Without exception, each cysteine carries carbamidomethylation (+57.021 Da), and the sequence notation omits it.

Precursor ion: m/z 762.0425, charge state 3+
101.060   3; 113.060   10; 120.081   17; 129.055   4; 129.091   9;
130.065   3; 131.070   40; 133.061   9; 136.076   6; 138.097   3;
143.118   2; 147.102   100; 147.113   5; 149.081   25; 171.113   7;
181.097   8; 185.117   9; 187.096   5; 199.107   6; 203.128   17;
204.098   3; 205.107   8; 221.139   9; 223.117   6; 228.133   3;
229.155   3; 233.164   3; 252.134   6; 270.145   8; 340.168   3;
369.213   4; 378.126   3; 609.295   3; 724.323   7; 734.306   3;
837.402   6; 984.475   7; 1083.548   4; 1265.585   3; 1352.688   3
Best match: INEDDFVVPTAVFLDNNFSK
Match probability: 0.90
Monoisotopic mass: 2283.1059 Da
Explained intensity: 15%
Bond coverage: 9 of 19
Precursor neutral mass: 2283.106 Da
Order taken from the database: I1-N2, E3-F6, P9-A11, N16-S19
Peak identities:
F immonium	120.08
y8	984.48
y6	724.32
y7	837.40
y1	147.11
y9	1083.55
b2	228.13
y5	609.30
y12	1352.69
b6	734.31

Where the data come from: The digest was prepared with trypsin. Fragmentation was carried out by HCD, with Q Exactive HF as the instrument.